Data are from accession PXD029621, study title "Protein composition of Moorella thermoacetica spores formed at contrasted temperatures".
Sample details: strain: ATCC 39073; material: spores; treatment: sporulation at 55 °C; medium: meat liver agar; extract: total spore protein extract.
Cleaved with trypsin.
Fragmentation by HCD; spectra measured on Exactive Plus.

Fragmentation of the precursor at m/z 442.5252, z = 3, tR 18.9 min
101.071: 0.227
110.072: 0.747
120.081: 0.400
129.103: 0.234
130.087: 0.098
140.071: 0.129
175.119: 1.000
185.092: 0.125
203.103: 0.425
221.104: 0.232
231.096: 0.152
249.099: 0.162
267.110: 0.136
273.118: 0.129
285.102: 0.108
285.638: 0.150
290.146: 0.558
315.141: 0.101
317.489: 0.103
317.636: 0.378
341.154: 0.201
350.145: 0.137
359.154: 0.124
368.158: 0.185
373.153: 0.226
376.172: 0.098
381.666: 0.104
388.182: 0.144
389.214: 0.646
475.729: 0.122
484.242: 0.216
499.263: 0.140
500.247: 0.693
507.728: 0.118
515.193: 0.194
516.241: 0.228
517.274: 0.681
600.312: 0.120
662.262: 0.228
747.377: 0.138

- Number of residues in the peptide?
  10 amino acid residues.

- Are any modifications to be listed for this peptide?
  Yes, modified as follows: oxidation on M4 and oxidation on M6.

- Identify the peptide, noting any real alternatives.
  TEHM[+15.9949]FM[+15.9949]QVDR (0.99)

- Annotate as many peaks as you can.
  101.071 -> Imm-Q | 110.072 -> Imm-H | 120.081 -> Imm-F | 175.119 -> y1+ | 203.103 -> a2+ | 231.096 -> b2+ | 249.099 -> internal-EH-H2O | 267.110 -> internal-EH | 273.118 -> y2-NH3+ | 285.102 -> internal-HM[+15.9949] | 290.146 -> y2+ | 350.145 -> b3-H2O+ | 368.158 -> b3+ | 389.214 -> y3+ | 499.263 -> y4-H2O+ | 500.247 -> y4-NH3+ | 515.193 -> b4+ | 517.274 -> y4+ | 600.312 -> y5-CH4SO+ | 662.262 -> b5+ | 747.377 -> y6-CH4SO+

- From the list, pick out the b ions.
  b2, b3, b4 and b5.